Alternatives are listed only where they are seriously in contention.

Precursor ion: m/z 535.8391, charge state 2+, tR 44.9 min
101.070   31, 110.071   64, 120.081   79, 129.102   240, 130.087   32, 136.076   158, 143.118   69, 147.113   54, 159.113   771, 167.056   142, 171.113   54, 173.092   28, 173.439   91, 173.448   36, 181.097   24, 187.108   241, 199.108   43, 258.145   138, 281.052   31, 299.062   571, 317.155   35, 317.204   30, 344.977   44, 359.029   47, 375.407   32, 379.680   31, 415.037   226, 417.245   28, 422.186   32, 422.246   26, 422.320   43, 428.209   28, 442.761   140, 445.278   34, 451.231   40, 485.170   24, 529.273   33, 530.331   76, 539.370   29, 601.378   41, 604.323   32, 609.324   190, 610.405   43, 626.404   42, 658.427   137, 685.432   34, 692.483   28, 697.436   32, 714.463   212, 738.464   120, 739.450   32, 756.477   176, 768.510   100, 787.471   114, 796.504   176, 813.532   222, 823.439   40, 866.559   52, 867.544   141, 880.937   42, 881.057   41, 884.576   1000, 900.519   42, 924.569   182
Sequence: SVAVLRGIQK
Reliability: confident, 99%
Formula: C47H87N15O13 | Calculated monoisotopic mass: 1069.6608 Da | Precursor mass error: +2.7 ppm | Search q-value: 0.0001 | Protein match: DNA-directed RNA polymerase III subunit RPC5 (POLR3E, Q9NVU0) | Location: 307-316 | Precursor neutral mass: 1069.664 Da | Residues whose order the peaks leave open: S1-V2, G7-I8
Fragment matches:
884.58 y8
159.11 a2
187.11 b2
129.10 y1-H2O
813.53 y7
714.46 y6
924.57 b9
796.50 b8
867.54 y8-NH3
258.15 b3
768.51 a8
143.12 internal-VA-CO
171.11 internal-VA
147.11 y1
626.40 b6
601.38 y5
445.28 y4
697.44 y6-NH3
130.09 y1-NH3
101.07 imm(Q)

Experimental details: In terms of species, the sample is from Homo sapiens. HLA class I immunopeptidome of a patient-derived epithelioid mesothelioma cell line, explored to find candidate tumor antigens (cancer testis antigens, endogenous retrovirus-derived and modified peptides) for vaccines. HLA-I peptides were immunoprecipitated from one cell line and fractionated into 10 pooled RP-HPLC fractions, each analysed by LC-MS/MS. The experiment did not involve protease digestion of the sample. Instrument | Orbitrap Fusion.